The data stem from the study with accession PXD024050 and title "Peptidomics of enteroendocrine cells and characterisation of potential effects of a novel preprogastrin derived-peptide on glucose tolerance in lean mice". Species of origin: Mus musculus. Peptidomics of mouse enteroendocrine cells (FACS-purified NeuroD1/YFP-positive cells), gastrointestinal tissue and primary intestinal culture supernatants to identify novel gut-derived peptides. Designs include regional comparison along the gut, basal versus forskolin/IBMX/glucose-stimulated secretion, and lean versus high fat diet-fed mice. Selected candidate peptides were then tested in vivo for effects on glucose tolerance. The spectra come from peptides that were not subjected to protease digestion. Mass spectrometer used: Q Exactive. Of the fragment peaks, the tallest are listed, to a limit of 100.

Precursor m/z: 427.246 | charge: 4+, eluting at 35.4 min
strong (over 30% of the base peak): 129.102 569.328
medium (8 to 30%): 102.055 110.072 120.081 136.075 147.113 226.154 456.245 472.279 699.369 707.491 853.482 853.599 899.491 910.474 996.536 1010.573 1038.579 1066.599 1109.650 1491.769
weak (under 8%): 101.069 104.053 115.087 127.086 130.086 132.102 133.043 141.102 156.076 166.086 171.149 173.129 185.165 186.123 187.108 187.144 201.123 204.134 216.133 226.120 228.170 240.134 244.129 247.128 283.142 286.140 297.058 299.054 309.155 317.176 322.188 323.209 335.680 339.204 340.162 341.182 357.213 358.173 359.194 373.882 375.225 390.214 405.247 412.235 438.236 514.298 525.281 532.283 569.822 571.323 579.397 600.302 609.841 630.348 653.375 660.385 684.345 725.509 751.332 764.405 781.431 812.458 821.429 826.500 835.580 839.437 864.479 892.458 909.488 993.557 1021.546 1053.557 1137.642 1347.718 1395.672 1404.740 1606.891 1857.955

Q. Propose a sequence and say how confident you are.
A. VKEQKGKGPGGAPPKDL (0.99)

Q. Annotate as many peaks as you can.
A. [(102.055, "Imm-E"), (132.102, "y1"), (228.170, "b2"), (247.128, "y2"), (339.204, "b3-H2O"), (357.213, "b3"), (375.225, "y3"), (412.235, "b13+++"), (472.279, "y4"), (569.328, "y5"), (853.482, "parent++"), (1066.599, "b11"), (1137.642, "b12"), (1606.891, "y16")]

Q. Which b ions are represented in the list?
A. b2, b3, b11, b12 and b13.

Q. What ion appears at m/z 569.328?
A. m/z 569.328 = y5; the last 5 residues (PPKDL), charge 1+.